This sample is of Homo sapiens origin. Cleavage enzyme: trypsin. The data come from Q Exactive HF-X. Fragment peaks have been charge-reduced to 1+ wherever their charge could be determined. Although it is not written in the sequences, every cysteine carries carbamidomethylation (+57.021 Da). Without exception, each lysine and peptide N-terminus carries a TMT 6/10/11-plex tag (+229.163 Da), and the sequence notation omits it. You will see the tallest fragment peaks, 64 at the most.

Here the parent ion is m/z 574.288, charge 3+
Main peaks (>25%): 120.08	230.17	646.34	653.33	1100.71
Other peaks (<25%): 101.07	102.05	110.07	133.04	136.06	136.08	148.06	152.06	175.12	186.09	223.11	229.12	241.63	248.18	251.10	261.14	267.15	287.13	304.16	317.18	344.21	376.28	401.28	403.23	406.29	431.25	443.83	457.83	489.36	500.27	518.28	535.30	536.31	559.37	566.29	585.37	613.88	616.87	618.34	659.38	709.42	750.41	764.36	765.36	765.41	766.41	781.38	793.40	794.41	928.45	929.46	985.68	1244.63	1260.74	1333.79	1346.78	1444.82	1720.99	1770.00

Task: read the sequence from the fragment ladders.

The precursor at m/z 574.288 with charge 3+ has a neutral mass of 1719.842 Da.

The y ladder begins at 19.018 (water plus a proton) and is read from the C-terminus:
y1 175.12: +156.10 = R
y2 304.16: +129.04 = E
y3 403.23: +99.07 = V
y4 566.29: +163.06 = Y
y5 653.33: +87.04 = S
y6 781.38: +128.05 = Q
y7 928.45: +147.07 = F
Between the last y ion and the whole peptide (MH+): 792.40 = a gap, left open

For the b series, read from the N-terminus and start from a proton (1.007):
b1 344.21: +343.20 = N with the terminal +229.16
b2 431.25: +87.04 = S
b3 518.28: +87.03 = S
b4 646.34: +128.06 = Q
b5 793.40: +147.06 = F

matched_peptide = NSSQFFQSYVER; calculated_mass = 1719.842 Da.

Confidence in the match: 0.99
Fragment matches: 101.07 -> Imm-Q, 102.05 -> Imm-E, 120.08 -> Imm-F, 136.08 -> Imm-Y, 175.12 -> y1, 223.11 -> int(SY-CO), 229.12 -> int(VE), 230.17 -> tag ion, 251.10 -> int(SY), 287.13 -> y2-NH3, 304.16 -> y2, 344.21 -> b1, 403.23 -> y3, 431.25 -> b2, 500.27 -> b3-H2O, 518.28 -> b3, 566.29 -> y4, 618.34 -> a4, 646.34 -> b4, 653.33 -> y5, 764.36 -> y6-NH3, 765.41 -> a5, 781.38 -> y6, 793.40 -> b5, 928.45 -> y7